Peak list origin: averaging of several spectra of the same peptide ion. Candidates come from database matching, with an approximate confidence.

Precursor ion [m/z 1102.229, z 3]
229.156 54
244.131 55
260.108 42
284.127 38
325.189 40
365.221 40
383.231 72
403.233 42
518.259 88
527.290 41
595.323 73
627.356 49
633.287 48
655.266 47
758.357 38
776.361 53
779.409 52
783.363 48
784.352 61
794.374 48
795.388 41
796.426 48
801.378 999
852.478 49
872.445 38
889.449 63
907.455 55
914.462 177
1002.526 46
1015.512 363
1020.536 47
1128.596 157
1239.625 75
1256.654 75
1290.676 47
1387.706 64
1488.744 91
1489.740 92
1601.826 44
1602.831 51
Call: GQTAYSSVILGNVGN(+0.98)QLLTMQITLPADDQQK
Reliability: leaning
Could also be: GQTAYSSVILGN(+0.98)VGNQLLTMQITLPADDQQK (doubtful)
From protein: Inner membrane lipoprotein DcrB (dcrB, P0AEE1) | Residues: 140-170 | Species: Escherichia coli
Fragment assignments (best match):
229.156 54 unassigned
244.131 55 unassigned
260.108 42 int(MQ)
284.127 38 int(PAD)
325.189 40 unassigned
365.221 40 unassigned
383.231 72 int(TLPA)
403.233 42 y3
518.259 88 y4
527.290 41 unassigned
595.323 73 unassigned
627.356 49 unassigned
633.287 48 y5
655.266 47 int(PADDQQ)
758.357 38 unassigned
776.361 53 b8-H2O
779.409 52 unassigned
783.363 48 y7-H2O
784.352 61 y7-NH3
794.374 48 b8
795.388 41 b8 13C
796.426 48 unassigned
801.378 999 y7
852.478 49 unassigned
872.445 38 unassigned
889.449 63 b9-H2O
907.455 55 b9
914.462 177 y8
1002.526 46 b10-H2O
1015.512 363 y9
1020.536 47 b10
1128.596 157 y10
1239.625 75 y11-NH3
1256.654 75 y11
1290.676 47 b13
1387.706 64 y12
1488.744 91 y13
1489.740 92 y13 13C
1601.826 44 y14
1602.831 51 y14 13C

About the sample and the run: The sample was sourced from Escherichia coli. Fragmentation method: HCD.